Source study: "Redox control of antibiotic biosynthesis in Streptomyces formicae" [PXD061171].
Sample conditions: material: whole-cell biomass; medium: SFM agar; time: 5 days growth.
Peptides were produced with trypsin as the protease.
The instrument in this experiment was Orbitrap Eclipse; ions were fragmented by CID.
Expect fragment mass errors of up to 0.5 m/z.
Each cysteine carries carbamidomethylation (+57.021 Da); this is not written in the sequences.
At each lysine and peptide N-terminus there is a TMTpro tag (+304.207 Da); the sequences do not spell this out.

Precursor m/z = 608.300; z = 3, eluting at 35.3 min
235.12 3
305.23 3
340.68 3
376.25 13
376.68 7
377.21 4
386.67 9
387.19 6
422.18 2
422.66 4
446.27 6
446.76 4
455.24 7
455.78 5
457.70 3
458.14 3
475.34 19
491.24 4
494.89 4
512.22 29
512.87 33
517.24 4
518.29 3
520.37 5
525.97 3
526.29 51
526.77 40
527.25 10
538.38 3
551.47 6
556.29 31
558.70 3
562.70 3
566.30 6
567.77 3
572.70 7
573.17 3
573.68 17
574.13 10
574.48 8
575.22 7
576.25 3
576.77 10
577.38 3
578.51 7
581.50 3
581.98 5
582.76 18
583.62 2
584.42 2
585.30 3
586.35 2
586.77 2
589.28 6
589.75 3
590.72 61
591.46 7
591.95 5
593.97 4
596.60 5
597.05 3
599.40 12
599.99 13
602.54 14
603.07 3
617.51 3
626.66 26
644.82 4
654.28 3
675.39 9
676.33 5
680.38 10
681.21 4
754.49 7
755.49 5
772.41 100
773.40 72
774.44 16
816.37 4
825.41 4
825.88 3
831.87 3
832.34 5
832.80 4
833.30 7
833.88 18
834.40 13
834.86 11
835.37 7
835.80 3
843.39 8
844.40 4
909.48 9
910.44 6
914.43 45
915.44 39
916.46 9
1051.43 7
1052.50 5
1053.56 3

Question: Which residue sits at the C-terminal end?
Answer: The residue is arginine (R).

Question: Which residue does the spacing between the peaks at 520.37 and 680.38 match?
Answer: The observed gap, 160.01, agrees with the residue mass of cysteine (C) with carbamidomethylation, 160.03.

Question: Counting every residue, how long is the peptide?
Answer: The peptide is 14 residues long.

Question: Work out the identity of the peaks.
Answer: 772.41 = y8, 526.29 = b6^2, 914.43 = b5, 556.29 = y6-18, 602.54 = precursor-18^3, 574.13 = y6, 680.38 = b3, 909.48 = y9, 675.39 = y7, 386.67 = y8^2, 843.39 = b4, 1051.43 = b6, 910.44 = y9+i, 1052.50 = b6+i, 520.37 = b2, 676.33 = y7+i, 517.24 = y5, 844.40 = b4+i, 681.21 = b3+i

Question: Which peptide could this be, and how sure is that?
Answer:
1. SQCYAHPTGPGSTR (prob. 99%)